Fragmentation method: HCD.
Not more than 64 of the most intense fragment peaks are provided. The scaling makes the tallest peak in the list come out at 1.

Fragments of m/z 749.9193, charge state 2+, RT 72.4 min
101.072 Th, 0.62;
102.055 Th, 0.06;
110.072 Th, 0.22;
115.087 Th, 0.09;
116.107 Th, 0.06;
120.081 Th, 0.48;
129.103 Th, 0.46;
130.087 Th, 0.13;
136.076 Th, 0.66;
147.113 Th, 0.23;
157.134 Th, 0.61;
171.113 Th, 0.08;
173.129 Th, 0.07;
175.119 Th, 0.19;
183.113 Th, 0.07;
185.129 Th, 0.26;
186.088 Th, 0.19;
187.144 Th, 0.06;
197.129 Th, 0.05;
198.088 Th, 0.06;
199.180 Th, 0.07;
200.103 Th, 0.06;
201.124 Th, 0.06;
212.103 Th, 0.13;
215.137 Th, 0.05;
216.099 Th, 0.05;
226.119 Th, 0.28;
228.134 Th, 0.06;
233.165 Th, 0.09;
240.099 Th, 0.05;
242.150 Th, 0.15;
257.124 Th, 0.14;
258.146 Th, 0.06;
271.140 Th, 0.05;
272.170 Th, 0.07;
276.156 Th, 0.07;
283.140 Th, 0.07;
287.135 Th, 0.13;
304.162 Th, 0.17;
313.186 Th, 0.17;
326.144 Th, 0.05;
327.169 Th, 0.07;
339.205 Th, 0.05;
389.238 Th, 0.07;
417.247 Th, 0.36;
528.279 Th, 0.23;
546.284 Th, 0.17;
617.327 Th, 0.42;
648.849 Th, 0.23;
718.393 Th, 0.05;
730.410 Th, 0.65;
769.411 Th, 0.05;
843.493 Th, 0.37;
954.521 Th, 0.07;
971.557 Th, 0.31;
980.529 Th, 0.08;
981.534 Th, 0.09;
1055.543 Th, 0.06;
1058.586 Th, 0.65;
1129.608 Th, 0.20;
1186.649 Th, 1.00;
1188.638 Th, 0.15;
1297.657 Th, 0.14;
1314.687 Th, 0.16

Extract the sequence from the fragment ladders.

With a charge of 2+, the precursor at m/z 749.9193 amounts to 1497.824 Da as a neutral molecule.

From a start of water plus a proton (19.018), the y ions read from the C-terminal end:
y2 304.162: +285.144 = a gap, perhaps E + R, or V + W
y3 417.247: +113.085 = L/I
y4 546.284: +129.037 = E
y5 617.327: +71.043 = A
y6 730.410: +113.083 = L/I
y7 843.493: +113.083 = L/I
y8 971.557: +128.064 = Q
y9 1058.586: +87.029 = S
y10 1129.608: +71.022 = A
y11 1186.649: +57.041 = G
Last y ion to MH+: 312.18 = maybe R + R

Take a proton (1.007) as the start and read the b series from the N-terminus:
b2 185.129: +184.122 = a gap, perhaps A + L/I
b3 313.186: +128.057 = Q
b 528.279: +215.093 = a gap, perhaps N + T, or Q + S
b 769.411: +241.132 = a gap, perhaps L/I + Q

What the steps support is [184.122 Da]QGASQLLAEL[285.144 Da]; they leave the rest open. L = Leu or Ile.

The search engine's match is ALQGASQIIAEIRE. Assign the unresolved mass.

- AL: calculated 184.121, observed 184.122
- RE: calculated 285.144, observed 285.144
Its calculated mass is 1497.815 Da, and the precursor gives 1497.824.

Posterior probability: 0.90
Ion assignments: 101.072 is imm. Q | 102.055 is imm. E | 157.134 is a2+ | 185.129 is b2+ | 186.088 is int. QG | 198.088 is int. SQ-H2O | 216.099 is int. SQ | 242.150 is int. LQ | 257.124 is int. QGA | 287.135 is y2-NH3+ | 304.162 is y2+ | 313.186 is b3+ | 417.247 is y3+ | 528.279 is b6+ | 546.284 is y4+ | 617.327 is y5+ | 648.849 is y12-H2O++ | 730.410 is y6+ | 769.411 is b8+ | 843.493 is y7+ | 954.521 is y8-NH3+ | 971.557 is y8+ | 1058.586 is y9+ | 1129.608 is y10+ | 1186.649 is y11+ | 1297.657 is y12-NH3+ | 1314.687 is y12+